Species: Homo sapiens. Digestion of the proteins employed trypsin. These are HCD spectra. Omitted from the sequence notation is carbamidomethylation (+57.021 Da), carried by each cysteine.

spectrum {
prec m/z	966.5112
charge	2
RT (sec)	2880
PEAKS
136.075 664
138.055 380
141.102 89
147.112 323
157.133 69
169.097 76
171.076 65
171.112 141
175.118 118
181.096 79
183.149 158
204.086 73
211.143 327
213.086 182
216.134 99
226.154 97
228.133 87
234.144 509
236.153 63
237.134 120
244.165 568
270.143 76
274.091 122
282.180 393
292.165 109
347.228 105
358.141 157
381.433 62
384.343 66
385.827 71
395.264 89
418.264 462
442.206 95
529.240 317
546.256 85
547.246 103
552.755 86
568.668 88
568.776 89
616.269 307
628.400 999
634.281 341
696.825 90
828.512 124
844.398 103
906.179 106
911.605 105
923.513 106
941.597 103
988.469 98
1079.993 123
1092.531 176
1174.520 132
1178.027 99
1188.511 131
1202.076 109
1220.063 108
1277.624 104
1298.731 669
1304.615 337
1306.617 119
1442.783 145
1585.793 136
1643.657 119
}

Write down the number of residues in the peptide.
18 amino acid residues.

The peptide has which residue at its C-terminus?
Lysine, written K.

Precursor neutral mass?
Take the m/z, subtract 1.00728, multiply what remains by 2, and you get 1931.008 Da.

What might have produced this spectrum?
(pyro)-QSYKGSPMEISLPIALSK, secure, 99%

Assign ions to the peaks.
y6	628.400
y12	1298.731
immonium Y	136.075
y2	234.144
y4	418.264
int PIA	282.180
b6	634.281
b12	1304.615
int LP	211.143
y1	147.112
b5-H2O	529.240
b6-H2O	616.269
int LP-CO	183.149
int PME	358.141
y14	1442.783
b15	1585.793
y8	828.512
int YK	292.165
y3	347.228
y9	941.597
b5	547.246
y2-H2O	216.134
int LPIA	395.264
b10(2+)	552.755
a2	171.076

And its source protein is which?
Leukotriene A-4 hydrolase (LTA4H, P09960), residues 80 to 97.